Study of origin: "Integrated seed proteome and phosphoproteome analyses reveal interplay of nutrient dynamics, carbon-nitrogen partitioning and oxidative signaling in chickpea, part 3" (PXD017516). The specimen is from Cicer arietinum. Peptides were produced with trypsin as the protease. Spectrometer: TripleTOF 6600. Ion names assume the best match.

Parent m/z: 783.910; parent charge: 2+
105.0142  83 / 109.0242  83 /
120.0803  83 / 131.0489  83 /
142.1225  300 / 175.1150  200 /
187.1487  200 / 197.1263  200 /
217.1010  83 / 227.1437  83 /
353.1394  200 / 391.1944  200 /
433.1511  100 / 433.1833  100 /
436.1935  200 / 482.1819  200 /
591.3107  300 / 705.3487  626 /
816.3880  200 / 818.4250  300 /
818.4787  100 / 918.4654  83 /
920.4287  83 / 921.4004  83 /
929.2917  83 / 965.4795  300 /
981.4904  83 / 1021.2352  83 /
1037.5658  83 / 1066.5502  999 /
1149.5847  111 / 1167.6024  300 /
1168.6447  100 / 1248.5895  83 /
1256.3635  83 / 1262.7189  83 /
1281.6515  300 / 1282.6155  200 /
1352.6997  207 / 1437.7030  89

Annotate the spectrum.
m/z 120.0803: F immonium
m/z 197.1263: b2-H2O
m/z 391.1944: y3
m/z 591.3107: y5
m/z 705.3487: y6
m/z 818.4250: y7
m/z 1066.5502: y9
m/z 1149.5847: y10-H2O
m/z 1167.6024: y10
m/z 1281.6515: y11
m/z 1352.6997: y12

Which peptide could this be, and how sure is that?
1. ITANTTFLNSIESR | firm

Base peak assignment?
The peak at m/z 1066.5502 comes from y9, that is, the last 9 residues (TFLNSIESR), charge 1+.

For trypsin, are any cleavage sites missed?
Missed cleavages: none.

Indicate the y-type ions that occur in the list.
y3, y5, y6, y7, y9, y10, y11 and y12.